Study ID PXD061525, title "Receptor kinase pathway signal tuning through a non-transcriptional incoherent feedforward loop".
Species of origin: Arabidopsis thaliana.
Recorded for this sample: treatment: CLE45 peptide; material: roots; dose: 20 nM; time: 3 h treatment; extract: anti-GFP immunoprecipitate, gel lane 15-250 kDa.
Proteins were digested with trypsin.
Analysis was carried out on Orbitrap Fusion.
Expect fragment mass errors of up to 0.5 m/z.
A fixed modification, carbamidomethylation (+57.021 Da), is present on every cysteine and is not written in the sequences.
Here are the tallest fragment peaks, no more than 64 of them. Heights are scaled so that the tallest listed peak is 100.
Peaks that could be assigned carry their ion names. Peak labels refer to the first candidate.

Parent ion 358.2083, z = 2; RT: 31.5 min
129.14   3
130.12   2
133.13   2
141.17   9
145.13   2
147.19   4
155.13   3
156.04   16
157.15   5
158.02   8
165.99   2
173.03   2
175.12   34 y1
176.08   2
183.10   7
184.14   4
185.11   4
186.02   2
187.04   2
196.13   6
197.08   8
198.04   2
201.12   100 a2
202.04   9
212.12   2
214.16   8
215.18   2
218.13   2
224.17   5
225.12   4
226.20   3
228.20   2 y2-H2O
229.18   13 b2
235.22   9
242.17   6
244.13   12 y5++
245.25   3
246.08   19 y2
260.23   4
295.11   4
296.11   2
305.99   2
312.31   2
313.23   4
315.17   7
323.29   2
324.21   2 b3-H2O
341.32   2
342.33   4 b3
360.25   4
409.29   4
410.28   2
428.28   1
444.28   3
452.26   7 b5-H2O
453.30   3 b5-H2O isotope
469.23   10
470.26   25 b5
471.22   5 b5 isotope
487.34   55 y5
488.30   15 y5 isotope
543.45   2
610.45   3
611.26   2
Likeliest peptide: DILGAAR [0.85]
Modified residues: none | Chemical formula: C30H54N10O10 | Calculated monoisotopic mass: 714.4024 Da | Error: -0.5 ppm | Backbone bonds with an ion: 4 of 6 | Precursor neutral mass: 714.402 Da | Residues whose order the peaks leave open: D1-I2, G4-A5